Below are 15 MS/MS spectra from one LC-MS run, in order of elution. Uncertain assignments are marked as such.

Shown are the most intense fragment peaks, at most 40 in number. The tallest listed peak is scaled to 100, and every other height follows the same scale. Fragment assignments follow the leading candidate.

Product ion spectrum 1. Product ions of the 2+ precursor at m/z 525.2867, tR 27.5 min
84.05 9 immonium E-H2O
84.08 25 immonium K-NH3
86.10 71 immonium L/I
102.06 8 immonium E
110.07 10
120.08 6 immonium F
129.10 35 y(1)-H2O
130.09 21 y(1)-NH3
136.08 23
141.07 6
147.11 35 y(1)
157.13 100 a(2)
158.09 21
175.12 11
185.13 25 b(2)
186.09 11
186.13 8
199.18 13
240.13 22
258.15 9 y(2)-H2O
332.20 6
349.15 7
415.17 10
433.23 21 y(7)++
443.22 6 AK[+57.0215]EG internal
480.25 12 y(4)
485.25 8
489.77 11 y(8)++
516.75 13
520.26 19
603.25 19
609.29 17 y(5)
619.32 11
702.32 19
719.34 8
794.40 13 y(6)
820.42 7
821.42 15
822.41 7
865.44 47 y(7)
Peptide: AIAK[+57.0215]EGFEK
Confidence: 75%
Neutral mass: 1048.559 Da

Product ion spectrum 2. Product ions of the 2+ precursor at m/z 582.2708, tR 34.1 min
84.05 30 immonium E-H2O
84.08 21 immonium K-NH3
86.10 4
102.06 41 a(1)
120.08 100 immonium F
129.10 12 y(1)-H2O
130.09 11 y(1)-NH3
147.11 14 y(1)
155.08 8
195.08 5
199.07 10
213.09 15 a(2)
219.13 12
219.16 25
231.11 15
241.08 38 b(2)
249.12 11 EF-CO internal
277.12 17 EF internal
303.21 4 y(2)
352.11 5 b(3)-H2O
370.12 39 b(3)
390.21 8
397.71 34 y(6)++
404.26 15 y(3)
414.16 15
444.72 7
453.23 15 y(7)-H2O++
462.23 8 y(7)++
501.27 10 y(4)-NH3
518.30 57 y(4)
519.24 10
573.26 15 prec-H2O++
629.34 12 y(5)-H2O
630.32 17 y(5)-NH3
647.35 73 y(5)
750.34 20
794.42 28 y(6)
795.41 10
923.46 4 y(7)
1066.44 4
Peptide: EE[-18.0106]EFENTRK
Confidence: 45%
Alternative assignments: E[-18.0106]EEFENTRK, probability 45%
These differ only in where the modification sits.
Neutral mass: 1162.527 Da

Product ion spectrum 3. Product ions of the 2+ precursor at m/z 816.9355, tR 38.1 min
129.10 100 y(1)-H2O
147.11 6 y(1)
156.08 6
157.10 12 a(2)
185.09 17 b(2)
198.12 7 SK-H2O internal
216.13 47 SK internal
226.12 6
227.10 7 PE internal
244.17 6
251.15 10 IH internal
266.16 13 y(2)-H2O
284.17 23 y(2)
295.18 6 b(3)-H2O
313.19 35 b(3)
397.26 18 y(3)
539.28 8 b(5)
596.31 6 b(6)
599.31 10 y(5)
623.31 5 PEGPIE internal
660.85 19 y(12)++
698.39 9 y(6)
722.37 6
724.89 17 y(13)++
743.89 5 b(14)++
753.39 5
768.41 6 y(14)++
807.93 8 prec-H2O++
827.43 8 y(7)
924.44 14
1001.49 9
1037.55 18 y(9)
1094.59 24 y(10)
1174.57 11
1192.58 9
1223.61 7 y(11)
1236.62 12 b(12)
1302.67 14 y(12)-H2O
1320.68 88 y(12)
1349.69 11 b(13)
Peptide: PSKPEGPIEVSDIHK
Confidence: 50%
Alternative assignments: PSKPEGPLEVSDIHK, probability 50%
I/L variants: identical fragment masses.
Neutral mass: 1631.856 Da

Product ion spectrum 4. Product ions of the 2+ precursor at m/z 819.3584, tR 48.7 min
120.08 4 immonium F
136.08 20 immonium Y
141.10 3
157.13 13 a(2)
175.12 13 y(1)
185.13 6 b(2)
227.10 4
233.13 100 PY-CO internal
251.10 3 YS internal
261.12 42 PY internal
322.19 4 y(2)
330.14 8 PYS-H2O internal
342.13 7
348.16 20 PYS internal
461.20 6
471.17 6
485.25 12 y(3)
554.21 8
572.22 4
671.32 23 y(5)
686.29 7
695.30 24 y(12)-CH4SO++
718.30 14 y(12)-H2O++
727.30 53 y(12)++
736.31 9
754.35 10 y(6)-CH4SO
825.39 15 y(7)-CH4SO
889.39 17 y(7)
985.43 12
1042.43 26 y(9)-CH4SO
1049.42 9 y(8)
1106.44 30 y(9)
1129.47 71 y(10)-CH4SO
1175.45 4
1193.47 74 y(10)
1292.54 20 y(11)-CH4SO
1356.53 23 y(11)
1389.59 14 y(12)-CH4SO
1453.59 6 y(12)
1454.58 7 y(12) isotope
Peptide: LAPYSGC[+57.0215]AM[+15.9949]GEYFR
Confidence: 99%
Calculated monoisotopic mass: 1636.7014 Da | Share of listed intensity explained: 91% | Neutral mass: 1636.702 Da | Cleavage: one end was not made by the enzyme

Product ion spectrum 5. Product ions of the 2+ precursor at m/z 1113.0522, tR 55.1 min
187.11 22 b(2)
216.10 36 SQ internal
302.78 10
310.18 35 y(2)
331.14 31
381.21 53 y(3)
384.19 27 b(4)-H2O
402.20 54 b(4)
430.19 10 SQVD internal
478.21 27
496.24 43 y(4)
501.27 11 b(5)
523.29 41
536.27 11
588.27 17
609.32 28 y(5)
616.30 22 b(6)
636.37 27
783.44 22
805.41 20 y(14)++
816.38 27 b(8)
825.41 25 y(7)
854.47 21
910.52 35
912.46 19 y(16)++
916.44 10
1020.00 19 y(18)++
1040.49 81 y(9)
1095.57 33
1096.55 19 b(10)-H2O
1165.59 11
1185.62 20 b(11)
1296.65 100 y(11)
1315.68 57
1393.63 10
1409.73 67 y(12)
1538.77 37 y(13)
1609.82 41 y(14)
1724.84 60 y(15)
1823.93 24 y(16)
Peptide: VSSQVDAEIK[+57.0215]ASQSEIDAYK
Confidence: 75%
Neutral mass: 2224.090 Da

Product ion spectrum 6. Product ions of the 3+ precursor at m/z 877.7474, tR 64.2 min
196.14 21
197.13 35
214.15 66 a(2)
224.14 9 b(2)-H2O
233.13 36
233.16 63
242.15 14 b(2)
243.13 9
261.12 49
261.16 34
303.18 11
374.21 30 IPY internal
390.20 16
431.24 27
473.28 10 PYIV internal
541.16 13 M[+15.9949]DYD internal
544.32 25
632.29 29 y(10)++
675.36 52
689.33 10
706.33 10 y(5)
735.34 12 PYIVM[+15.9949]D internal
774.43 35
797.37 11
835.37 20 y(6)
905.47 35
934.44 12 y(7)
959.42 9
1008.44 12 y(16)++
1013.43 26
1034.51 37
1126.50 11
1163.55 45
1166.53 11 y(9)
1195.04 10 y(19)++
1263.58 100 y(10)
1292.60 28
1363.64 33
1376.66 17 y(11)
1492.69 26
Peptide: QIPYIVM[+15.9949]DYDIPMTVEQC[+57.0215]RDK picked at isotope +1
Confidence: 90%
Calculated monoisotopic mass: 2629.2226 Da | Share of listed intensity explained: 35% | Neutral mass: 2630.220 Da (M+1 peak)

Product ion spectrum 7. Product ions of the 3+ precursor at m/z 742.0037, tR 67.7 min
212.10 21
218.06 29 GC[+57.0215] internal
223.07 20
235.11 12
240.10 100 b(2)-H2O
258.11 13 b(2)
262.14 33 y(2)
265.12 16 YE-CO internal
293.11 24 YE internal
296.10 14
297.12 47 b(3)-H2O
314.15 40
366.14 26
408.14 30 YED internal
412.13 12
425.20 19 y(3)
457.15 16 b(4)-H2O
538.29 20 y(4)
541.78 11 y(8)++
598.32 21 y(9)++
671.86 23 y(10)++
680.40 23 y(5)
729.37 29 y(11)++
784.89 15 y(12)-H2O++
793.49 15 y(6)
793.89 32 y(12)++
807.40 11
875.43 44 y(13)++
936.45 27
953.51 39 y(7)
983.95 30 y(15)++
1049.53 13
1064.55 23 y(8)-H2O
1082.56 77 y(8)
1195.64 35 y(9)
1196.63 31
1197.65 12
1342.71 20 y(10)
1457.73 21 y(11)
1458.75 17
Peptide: EQGC[+57.0215]YEDFIEC[+57.0215]LK[+14.0157]LYDK
Confidence: 90%
Calculated monoisotopic mass: 2222.9864 Da | Share of listed intensity explained: 76% | Neutral mass: 2222.989 Da

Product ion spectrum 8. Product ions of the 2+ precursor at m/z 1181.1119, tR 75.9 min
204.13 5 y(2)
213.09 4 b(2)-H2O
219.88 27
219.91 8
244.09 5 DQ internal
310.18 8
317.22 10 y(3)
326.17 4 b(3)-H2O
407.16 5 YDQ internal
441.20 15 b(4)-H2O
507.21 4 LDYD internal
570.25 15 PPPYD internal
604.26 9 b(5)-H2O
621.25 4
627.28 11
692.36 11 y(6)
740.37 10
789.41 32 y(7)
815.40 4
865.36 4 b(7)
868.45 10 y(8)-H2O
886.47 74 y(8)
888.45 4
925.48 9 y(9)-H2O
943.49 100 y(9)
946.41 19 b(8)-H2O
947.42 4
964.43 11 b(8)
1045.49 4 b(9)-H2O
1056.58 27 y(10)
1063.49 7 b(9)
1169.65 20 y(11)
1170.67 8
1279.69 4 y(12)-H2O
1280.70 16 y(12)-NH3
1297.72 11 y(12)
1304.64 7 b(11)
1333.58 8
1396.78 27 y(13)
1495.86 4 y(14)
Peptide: ETLDYDQVVQLIGPPPYDLGK picked at isotope +1
Confidence: 99%
Calculated monoisotopic mass: 2359.1947 Da | Share of listed intensity explained: 84% | Neutral mass: 2360.209 Da (M+1 peak)

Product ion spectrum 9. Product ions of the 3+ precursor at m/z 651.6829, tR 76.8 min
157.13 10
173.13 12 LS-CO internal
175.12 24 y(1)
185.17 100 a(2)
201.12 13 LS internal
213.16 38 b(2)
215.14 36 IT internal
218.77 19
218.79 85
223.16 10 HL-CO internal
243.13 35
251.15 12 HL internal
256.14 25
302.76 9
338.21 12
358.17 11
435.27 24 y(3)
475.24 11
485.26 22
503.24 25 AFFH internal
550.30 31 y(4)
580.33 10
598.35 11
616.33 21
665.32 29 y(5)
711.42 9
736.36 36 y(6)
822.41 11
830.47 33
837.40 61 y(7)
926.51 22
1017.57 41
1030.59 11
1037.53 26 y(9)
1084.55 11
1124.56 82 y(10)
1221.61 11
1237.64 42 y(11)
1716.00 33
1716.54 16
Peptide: LVAFFHLSSITADDIFR picked at isotope +1
Confidence: 99%
Calculated monoisotopic mass: 1951.0203 Da | Share of listed intensity explained: 56% | Neutral mass: 1952.027 Da (M+1 peak)

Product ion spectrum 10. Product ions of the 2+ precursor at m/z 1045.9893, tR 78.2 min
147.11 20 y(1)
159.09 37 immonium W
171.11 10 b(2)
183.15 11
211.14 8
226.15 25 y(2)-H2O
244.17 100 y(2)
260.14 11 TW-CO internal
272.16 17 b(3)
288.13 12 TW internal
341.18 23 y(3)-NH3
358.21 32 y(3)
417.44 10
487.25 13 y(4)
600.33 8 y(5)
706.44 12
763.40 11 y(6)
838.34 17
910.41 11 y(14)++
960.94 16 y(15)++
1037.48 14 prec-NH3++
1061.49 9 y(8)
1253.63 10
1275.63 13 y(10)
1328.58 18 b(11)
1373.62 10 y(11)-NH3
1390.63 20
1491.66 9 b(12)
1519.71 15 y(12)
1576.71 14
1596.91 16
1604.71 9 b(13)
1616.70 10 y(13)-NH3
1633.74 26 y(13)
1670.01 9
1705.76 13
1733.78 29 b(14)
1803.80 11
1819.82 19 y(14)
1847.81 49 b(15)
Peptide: GITWNEDTLFEYLENPK with a sodium ion in place of a proton (+21.982 Da) (unlocalised)
Confidence: 90%
Neutral mass: 2089.964 Da

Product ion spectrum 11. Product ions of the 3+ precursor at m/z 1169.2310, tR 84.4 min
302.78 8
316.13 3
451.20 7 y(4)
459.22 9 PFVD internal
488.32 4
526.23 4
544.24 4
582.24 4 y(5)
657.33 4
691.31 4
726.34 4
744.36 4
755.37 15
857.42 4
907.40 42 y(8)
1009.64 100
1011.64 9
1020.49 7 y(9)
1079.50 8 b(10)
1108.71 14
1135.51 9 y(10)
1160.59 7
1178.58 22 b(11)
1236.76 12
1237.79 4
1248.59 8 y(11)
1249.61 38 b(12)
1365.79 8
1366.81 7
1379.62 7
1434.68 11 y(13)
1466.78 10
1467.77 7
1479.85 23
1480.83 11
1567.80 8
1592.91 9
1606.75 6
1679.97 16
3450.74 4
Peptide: NIAQLTHDDAVAPFVDSYLGELDIPLDMC[+57.0215]SGK picked at isotope +1
Confidence: 90%
Calculated monoisotopic mass: 3503.6589 Da | Share of listed intensity explained: 34% | Neutral mass: 3504.671 Da (M+1 peak)

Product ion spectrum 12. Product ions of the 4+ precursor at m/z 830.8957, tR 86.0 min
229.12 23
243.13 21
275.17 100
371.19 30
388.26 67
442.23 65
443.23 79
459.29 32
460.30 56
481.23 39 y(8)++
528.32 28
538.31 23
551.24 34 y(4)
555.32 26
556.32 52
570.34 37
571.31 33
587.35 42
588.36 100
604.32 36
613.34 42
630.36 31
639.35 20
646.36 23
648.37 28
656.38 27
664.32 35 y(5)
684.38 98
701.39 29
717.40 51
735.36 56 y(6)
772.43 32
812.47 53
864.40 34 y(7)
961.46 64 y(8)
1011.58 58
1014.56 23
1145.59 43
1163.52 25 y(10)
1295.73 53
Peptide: LGSQASSEGSGMLDVLHC[+57.0215]VLIDSPEALNMMR picked at isotope +3
Confidence: 45%
Alternative assignments: LGSQ[+0.9840]ASSEGSGMLDVLHC[+57.0215]VLIDSPEALNMMR picked at isotope +2, probability 15%
A deamidated peptide is hard to tell from a heavier isotope of the unmodified one.
Neutral mass: 3319.554 Da (M+3 peak)

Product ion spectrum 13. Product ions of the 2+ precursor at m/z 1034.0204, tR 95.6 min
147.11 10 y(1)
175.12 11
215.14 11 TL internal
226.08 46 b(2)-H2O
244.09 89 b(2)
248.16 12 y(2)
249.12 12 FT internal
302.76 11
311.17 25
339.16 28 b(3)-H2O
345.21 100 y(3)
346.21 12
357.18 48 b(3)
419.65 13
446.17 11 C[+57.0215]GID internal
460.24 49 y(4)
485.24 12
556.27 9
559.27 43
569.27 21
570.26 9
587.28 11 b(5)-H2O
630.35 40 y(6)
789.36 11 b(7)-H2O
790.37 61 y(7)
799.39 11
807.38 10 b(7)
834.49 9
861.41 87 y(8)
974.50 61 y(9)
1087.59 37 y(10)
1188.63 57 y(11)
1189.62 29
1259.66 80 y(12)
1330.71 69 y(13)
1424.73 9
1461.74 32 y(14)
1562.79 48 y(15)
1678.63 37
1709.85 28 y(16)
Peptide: ENIFTMAATLLAC[+57.0215]GIDPTK picked at isotope +1
Confidence: 99%
Calculated monoisotopic mass: 2065.0224 Da | Share of listed intensity explained: 80% | Neutral mass: 2066.026 Da (M+1 peak)

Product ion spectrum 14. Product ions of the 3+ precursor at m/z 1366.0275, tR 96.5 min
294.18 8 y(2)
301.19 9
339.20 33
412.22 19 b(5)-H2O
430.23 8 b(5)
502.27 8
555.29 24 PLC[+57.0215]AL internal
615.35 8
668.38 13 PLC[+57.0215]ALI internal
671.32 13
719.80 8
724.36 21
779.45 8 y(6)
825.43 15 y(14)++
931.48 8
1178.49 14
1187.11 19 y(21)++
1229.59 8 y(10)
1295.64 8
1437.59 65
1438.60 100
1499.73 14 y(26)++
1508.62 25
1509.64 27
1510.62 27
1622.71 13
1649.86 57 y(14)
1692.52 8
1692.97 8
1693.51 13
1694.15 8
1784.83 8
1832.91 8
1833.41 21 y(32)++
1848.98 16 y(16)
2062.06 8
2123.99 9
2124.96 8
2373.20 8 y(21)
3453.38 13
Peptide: SAGLTPLC[+57.0215]ALIFN[+0.9840]FSEPQSPDAKPPLLGYDDLQMLFK picked at isotope +1
Confidence: 55%
Neutral mass: 4095.061 Da (M+1 peak)

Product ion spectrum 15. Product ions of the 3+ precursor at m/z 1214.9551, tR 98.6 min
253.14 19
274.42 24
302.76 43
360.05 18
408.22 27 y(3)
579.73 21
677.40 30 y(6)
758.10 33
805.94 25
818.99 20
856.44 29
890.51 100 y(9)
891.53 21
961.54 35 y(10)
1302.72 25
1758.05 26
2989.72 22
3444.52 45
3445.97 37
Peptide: QYNTPVGIYSDESIAETLSAQAEVLAGGVLGVNFK picked at isotope +2
Confidence: 55%
Neutral mass: 3641.843 Da (M+2 peak)

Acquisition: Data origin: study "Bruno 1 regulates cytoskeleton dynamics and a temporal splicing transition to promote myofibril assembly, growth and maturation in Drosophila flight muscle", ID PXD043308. The sample comes from Drosophila melanogaster. Experimental condition: material: flight muscle. Protease for the digest: trypsin. MS2 spectra: HCD, acquired on Q Exactive HF.